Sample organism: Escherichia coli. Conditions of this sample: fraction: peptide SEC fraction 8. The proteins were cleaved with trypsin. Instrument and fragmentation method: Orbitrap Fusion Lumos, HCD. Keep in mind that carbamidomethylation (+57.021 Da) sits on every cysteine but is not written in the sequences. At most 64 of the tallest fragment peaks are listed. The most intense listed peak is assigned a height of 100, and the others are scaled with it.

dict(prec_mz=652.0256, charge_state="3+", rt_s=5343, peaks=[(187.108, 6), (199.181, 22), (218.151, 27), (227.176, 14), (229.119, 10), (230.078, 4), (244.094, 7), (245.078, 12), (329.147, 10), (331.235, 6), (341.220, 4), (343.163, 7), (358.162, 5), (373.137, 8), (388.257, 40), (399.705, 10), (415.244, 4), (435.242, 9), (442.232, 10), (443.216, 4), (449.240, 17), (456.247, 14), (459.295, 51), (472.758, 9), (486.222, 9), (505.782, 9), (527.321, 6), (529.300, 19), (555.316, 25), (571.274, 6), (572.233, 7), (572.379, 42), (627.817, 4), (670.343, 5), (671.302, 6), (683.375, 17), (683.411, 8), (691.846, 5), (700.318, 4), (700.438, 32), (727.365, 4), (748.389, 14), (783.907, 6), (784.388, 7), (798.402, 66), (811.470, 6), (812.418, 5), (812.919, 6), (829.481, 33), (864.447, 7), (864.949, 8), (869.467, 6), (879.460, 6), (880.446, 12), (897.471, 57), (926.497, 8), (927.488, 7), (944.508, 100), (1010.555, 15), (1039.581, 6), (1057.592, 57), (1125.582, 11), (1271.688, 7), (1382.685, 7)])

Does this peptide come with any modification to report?
No modifications to list.

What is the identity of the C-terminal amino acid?
It is lysine (K).

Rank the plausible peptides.
LINDVQDVLDEQLAGLAK [0.99]

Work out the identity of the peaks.
199.181 is a2 | 218.151 is y2 | 227.176 is b2 | 229.119 is int(LD) | 230.078 is int(ND) | 244.094 is int(QD) | 245.078 is int(DE) | 329.147 is int(NDV) | 331.235 is y3 | 341.220 is b3 | 343.163 is int(IND) | 358.162 is int(LDE) | 373.137 is int(DEQ) | 388.257 is y4 | 415.244 is y8(2+) | 442.232 is int(INDV) | 443.216 is int(DVLD) | 456.247 is b4 | 459.295 is y5 | 472.758 is y9(2+) | 486.222 is int(LDEQ) | 527.321 is a5 | 529.300 is y10(2+) | 555.316 is b5 | 572.379 is y6 | 683.375 is b6 | 683.411 is y7-NH3 | 700.438 is y7 | 798.402 is b7 | 811.470 is y8-H2O | 829.481 is y8 | 864.447 is y16(2+) | 864.949 is y16(2+) 13C | 879.460 is b8-H2O | 880.446 is b8-NH3 | 897.471 is b8 | 926.497 is y9-H2O | 927.488 is y9-NH3 | 944.508 is y9 | 1010.555 is b9 | 1039.581 is y10-H2O | 1057.592 is y10 | 1125.582 is b10 | 1271.688 is y12 | 1382.685 is b12

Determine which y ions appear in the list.
y2, y3, y4, y5, y6, y7, y8, y9, y10, y12 and y16.